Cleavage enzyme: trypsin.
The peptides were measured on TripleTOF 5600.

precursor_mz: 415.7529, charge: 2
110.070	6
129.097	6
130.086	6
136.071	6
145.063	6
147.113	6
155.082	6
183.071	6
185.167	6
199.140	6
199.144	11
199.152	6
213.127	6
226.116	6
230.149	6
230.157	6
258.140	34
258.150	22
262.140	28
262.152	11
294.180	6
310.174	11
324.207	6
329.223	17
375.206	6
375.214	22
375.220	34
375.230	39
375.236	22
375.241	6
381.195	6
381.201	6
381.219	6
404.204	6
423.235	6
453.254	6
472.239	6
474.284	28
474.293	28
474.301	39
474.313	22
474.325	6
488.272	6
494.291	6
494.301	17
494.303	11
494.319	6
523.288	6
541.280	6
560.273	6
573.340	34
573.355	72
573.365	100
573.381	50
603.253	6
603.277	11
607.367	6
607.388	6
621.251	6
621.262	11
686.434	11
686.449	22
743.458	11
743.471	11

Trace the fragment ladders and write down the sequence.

Precursor m/z 415.7529, charge 2+, neutral mass 829.491 Da.

y-ion series, C-terminus onward, starting at 19.018 (water plus a proton):
y1 147.113: +128.095 = K
y2 262.140: +115.027 = D
y3 375.220: +113.080 = L/I
y4 474.293: +99.073 = V
y5 573.365: +99.072 = V
y6 686.449: +113.084 = L/I
y7 743.471: +57.022 = G
From the last y ion up to MH+: 87.03 = S

b ladder (N-terminus first), start = proton (1.007):
b2 145.063: +144.056 = a gap (could be G + S, in either order)
b3 258.140: +113.077 = L/I

For the matched peptide, SGIVVIDK, the calculated mass is 829.491 Da. The mass differences alone cannot distinguish L from I.

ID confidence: 99%
Fragment ions: 130.086 [y1-17], 145.063 [b2], 147.113 [y1], 230.149 [a3], 258.140 [b3], 262.140 [y2], 375.220 [y3], 474.293 [y4], 573.365 [y5], 686.449 [y6], 743.471 [y7]